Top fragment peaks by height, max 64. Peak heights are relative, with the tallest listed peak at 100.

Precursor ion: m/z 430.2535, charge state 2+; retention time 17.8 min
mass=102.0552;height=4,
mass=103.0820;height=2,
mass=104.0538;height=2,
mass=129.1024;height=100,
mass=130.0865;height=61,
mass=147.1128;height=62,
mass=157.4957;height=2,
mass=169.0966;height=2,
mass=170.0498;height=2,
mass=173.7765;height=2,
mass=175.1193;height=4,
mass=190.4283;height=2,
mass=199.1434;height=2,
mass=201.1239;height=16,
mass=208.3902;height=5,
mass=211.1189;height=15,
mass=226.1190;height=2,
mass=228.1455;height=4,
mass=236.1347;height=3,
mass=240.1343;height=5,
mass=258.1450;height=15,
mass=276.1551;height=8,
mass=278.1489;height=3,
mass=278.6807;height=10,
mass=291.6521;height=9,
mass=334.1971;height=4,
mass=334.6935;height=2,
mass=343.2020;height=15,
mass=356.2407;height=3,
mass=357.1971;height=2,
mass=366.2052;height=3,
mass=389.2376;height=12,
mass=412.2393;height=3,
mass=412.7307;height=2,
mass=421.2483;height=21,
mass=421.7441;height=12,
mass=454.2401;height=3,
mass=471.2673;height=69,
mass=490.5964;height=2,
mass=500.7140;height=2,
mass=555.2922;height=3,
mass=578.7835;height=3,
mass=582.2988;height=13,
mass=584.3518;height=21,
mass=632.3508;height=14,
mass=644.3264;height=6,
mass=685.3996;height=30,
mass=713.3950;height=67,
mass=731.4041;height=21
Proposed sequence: ARKDLEK (98%)
Measured neutral mass: 858.492 Da
Assigned peaks: y1-18 (129.1024); b4 (471.2673); b6 (713.3950); y1 (147.1128); y1-17 (130.0865); a6 (685.3996); b5 (584.3518); precursor-18^2 (421.2483); b2-17 (211.1189); y2-18 (258.1450); precursor-17^2 (421.7441); y3 (389.2376); y2 (276.1551); b2 (228.1455); imm(E) (102.0552); b3 (356.2407); b4-17 (454.2401); b4^2 (236.1347); b6^2 (357.1971)

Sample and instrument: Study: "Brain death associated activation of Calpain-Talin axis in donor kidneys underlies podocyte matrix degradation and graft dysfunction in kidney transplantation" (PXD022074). Origin (species): Homo sapiens. The sample: run type: fraction series; material: kidney cortex biopsy, pooled; fraction: gel slice 09. Proteolysis: trypsin. The instrument was Q Exactive HF.